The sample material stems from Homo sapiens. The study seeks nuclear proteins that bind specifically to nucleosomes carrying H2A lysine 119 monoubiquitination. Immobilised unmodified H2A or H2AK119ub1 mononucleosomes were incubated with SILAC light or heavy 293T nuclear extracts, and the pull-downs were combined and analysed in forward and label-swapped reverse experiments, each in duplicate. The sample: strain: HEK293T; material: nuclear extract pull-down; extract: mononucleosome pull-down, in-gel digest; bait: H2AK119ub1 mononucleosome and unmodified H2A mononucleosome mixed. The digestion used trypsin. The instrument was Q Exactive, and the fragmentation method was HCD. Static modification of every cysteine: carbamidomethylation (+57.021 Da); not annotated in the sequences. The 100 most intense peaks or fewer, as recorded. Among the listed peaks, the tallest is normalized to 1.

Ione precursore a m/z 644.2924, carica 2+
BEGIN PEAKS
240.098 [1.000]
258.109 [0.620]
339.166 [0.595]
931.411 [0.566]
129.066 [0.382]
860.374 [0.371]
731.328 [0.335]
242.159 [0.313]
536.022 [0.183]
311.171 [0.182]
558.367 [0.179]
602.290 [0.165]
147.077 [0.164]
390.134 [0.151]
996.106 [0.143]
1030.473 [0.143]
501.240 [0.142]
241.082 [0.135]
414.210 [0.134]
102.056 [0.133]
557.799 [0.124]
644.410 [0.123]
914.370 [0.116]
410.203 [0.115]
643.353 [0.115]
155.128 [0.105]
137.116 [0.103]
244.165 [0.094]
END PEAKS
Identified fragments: 155.128 y1 +K(+8); 242.159 y2 +S; 414.210 y4 +GD; 501.240 y5 +S; 602.290 y6 +T; 731.328 y7 +E; 860.374 y8 +E; 1030.473 y10 +VA; 258.109 b2 +EQ; 931.411 b9; 137.116 y1-H2O; 240.098 b2-H2O; 241.082 b2-NH3; 339.166 b3-H2O; 410.203 b4-H2O; 914.370 b9-NH3; 102.056 a1
Sequences that fit:
#1 EQVAEETSGDSK(+8) 0.99
Molecular formula: C44[13C]6H82N12[15N]2O25
Monoisotopic mass: 1286.5718 Da
Explained intensity: 73%
Backbone bonds with an ion: 9 of 11
Source protein: Replication factor C subunit 1 (RFC1, P35251)
Position in protein: 557-568
Taxon: Homo sapiens